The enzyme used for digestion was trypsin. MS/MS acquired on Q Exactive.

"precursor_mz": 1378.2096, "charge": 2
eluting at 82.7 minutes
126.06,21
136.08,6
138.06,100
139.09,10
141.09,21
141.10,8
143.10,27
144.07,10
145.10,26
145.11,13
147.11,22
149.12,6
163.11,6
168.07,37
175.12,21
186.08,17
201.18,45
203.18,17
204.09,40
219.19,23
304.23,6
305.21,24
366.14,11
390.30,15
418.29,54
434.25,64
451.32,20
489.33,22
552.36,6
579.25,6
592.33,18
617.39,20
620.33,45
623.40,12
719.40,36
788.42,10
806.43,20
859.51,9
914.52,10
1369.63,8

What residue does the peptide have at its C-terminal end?
Lysine (K)

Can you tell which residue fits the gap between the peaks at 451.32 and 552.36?
Measured gap 101.04 versus residue mass 101.05: a match to threonine (T).

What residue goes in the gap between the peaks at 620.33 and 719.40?
The separation is 99.07, consistent with valine (V) at residue mass 99.07.

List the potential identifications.
[iTRAQ8plex]-EWVSPAFC[Carbamidomethyl]QWFVYQATK[iTRAQ8plex] (99%)

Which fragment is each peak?
136.08 imm(Y), 305.21 whole tag, 434.25 b1, 451.32 y1, 552.36 y2, 592.33 a2, 620.33 b2, 623.40 y3, 719.40 b3, 788.42 b4-H2O, 806.43 b4, 914.52 y5

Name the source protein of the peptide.
Mast cell carboxypeptidase A (CPA3, P15088), residues 179 to 195.

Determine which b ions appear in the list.
b1, b2, b3 and b4.

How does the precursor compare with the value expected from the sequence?
Theory gives m/z 1378.2118; the error is then -1.6 ppm.